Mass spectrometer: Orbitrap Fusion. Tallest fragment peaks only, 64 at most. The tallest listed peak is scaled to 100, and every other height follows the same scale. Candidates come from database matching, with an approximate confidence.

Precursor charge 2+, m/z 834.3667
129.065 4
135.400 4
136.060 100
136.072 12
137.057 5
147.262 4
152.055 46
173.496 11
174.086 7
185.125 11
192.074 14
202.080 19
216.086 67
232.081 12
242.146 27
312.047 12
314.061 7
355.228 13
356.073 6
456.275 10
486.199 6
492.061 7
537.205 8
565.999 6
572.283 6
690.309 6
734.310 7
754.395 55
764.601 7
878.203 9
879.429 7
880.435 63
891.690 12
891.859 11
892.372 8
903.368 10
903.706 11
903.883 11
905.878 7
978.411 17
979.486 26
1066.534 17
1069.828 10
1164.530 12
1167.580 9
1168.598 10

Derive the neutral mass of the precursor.
1666.719 Da, from (m/z − 1.00728) × 2.

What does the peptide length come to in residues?
16 amino acid residues.

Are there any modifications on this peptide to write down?
Yes. Present: phosphorylation on S9 and a heavy SILAC label on R16.

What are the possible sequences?
1. NSSNTSVGS[Phospho]PSNTIGR[Label:13C(6)15N(4)] (confidence 99%)

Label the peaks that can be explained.
174.086 a_2, 185.125 y_1, 202.080 b_2, 242.146 y_2, 355.228 y_3, 456.275 y_4, 754.395 y_7, 880.435 y_9-H3PO4, 978.411 y_9, 1066.534 y_11-H3PO4, 1167.580 y_12-H3PO4, 1168.598 y_12-H3PO4+i

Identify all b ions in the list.
b2.

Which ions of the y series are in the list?
y1, y2, y3, y4, y7 and y9.

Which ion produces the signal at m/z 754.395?
Identity of m/z 754.395: y_7 - the last 7 residues (PSNTIGR), charge 1+.